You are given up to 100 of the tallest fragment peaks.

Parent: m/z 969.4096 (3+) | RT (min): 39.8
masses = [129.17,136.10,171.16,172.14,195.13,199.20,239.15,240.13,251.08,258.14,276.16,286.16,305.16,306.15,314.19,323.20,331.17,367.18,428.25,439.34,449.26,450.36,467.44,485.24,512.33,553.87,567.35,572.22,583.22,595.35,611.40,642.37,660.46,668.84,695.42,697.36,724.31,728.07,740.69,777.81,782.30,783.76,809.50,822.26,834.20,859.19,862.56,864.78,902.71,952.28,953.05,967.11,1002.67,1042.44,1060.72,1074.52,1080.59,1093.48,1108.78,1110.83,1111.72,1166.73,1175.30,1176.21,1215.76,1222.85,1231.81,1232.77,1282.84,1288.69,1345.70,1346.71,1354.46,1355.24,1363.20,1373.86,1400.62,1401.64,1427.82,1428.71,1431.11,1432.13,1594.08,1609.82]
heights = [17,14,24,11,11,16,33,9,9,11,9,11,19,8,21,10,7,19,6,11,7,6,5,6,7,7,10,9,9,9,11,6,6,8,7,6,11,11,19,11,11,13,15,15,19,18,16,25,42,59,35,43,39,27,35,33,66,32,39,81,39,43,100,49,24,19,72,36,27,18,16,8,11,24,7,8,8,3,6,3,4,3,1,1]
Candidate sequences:
1) VVDYSQFQESDDADEDYGRDSGPP[Oxidation]AK [0.35]
2) other [0.65]
Precursor neutral mass: 2905.207 Da
Fragment annotation:
129.17	y1-18
136.10	Imm-Y
171.16	a2
199.20	b2
239.15	b4^2
286.16	a3
314.19	b3
331.17	y3
428.25	y4
449.26	a4
467.44	y5-18
485.24	y5
572.22	y6
822.26	b7-17
862.56	y16^2
864.78	b15^2
1110.83	b19^2
1215.76	y22^2
1288.69	b23^2
1354.46	y24^2

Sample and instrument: Sample: Mus musculus. Sample details: strain: TX1072 female embryonic stem cell line or derived clone; material: embryonic stem cell nuclear extract; extract: anti-FLAG immunoprecipitation, on-bead digest. The sample was digested using trypsin. MS/MS on Orbitrap Fusion, fragmentation by HCD. Fragment tolerance: 0.5 m/z.